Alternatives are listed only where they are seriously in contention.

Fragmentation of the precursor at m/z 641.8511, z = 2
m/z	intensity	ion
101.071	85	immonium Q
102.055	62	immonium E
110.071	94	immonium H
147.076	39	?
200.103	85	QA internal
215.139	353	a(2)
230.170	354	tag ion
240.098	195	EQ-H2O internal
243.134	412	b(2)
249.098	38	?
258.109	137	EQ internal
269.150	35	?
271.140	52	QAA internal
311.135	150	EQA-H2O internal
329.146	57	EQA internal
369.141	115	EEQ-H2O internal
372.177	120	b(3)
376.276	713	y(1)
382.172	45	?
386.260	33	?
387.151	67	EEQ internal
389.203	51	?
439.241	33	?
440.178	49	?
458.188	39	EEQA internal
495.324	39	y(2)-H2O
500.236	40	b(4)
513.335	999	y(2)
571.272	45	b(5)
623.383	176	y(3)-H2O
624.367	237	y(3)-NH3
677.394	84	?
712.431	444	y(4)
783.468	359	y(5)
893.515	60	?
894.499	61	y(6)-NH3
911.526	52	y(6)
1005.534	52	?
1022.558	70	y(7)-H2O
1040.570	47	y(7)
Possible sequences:
* LEEQAAQHK(+229.16) | 99%
Error: -0.3 ppm; Explained intensity: 92%; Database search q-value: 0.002; Source protein: Plectin (PLEC, Q15149); Residues: 2017-2025; Precursor neutral mass: 1281.688 Da; Order taken from the database: L1-E2, A6-Q7

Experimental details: The material is from Homo sapiens. Sample details: material: secretome (cell culture supernatant). Proteolytic enzyme: trypsin. Data were collected on Q Exactive.